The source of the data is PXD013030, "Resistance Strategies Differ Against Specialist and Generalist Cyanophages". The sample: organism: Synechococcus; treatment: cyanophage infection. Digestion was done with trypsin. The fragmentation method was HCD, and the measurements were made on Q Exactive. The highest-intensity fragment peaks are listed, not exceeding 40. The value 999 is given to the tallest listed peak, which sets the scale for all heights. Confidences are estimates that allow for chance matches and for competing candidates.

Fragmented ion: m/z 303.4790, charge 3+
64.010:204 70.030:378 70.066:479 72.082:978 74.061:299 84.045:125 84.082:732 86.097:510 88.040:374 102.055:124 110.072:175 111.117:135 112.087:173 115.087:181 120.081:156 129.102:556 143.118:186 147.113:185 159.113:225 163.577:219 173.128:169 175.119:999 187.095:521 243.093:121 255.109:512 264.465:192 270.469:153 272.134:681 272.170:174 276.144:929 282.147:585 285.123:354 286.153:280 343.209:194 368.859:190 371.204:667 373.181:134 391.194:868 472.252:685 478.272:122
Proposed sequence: DRVM[Oxidation]SER
Chance of being right: 75%
Peak annotations: 175.12 y1 | 391.19 y3 | 272.13 b2 | 371.20 b3 | 286.15 y2-H2O | 373.18 y3-H2O | 187.10 y3-H2O++ | 255.11 b2-NH3 | 88.04 a1 | 343.21 a3 | 282.15 prec-CH4SO+++ | 72.08 immonium V | 84.05 immonium E-H2O | 102.06 immonium E | 112.09 immonium R-NH3